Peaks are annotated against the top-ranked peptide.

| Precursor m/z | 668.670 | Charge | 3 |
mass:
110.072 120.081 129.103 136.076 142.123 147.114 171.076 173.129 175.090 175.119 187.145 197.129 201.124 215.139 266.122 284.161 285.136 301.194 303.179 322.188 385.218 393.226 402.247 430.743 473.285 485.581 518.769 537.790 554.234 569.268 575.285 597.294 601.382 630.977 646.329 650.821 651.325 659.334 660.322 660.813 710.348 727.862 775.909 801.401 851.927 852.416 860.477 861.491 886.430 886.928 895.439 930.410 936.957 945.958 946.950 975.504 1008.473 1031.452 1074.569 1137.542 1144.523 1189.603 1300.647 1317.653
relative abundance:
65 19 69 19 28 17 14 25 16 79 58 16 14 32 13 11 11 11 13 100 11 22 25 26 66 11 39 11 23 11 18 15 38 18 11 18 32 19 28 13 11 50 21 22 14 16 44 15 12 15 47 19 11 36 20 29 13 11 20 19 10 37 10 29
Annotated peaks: 175.12 -> y1, 303.18 -> y2, 402.25 -> y3, 473.29 -> y4, 601.38 -> y5, 301.19 -> y5²⁺, 860.48 -> y7, 430.74 -> y7²⁺, 975.50 -> y8, 1074.57 -> y9, 537.79 -> y9²⁺, 1189.60 -> y10, 1317.65 -> y11, 659.33 -> y11²⁺, 727.86 -> y12²⁺, 801.40 -> y13²⁺, 851.93 -> y14²⁺, 895.44 -> y15²⁺, 597.29 -> y15³⁺, 945.96 -> y16²⁺, 630.98 -> y16³⁺, 215.14 -> b2, 1144.52 -> b10, 385.22 -> y3-NH3, 650.82 -> y11-NH3²⁺, 886.43 -> y15-H2O²⁺, 886.93 -> y15-NH3²⁺, 936.96 -> y16-H2O²⁺, 197.13 -> b2-H2O, 284.16 -> b3-H2O, 187.15 -> a2, 285.14 -> FH internal, 110.07 -> imm H, 120.08 -> imm F
Proposed sequence: ITSTFHQDVDGW(+15.99)KAVQR, probability 0.75
Precursor neutral mass: 2002.988 Da

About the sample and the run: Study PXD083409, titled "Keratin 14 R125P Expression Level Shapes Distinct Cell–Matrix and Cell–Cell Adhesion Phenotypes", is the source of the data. Derived from Homo sapiens. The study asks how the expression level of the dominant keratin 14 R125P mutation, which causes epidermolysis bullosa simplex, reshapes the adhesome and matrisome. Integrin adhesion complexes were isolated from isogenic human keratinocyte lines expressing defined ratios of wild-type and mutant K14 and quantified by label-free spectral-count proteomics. Sample conditions: material: integrin adhesion complexes from keratinocytes; time: 72 h culture; extract: DTBP-crosslinked integrin adhesion complex isolation, in-gel trypsin digestion. Digested with trypsin. The mass spectrometer used for acquisition was Q Exactive HF.